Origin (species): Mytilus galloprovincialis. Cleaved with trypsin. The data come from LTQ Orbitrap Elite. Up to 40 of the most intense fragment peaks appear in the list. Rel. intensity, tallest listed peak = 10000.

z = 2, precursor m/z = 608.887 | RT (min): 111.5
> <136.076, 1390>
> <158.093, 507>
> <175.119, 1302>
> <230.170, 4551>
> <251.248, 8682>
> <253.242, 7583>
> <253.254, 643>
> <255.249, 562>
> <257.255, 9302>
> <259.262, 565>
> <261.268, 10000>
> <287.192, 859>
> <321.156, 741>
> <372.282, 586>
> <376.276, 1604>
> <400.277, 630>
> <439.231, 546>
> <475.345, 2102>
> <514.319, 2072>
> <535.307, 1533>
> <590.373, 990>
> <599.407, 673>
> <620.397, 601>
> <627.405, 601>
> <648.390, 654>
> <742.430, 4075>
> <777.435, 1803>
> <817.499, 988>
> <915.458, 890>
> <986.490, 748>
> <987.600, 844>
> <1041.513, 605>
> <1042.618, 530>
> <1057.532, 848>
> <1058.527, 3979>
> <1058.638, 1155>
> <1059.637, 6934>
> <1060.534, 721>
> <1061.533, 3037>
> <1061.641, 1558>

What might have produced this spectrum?
(+229.16)-GLNIDVK(+229.16) (prob. 0.99)

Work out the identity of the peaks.
376.276 (y1), 475.345 (y2), 590.373 (y3), 817.499 (y5), 287.192 (b1), 400.277 (b2), 514.319 (b3), 627.405 (b4), 742.430 (b5), 372.282 (a2), 599.407 (a4), 230.170 (intact tag)

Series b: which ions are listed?
b1, b2, b3, b4 and b5.

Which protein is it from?
DUF4773 domain-containing protein (MGAL_10B088276, A0A8B6BMP2), residues 428 to 434.

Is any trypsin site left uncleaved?
The peptide contains none.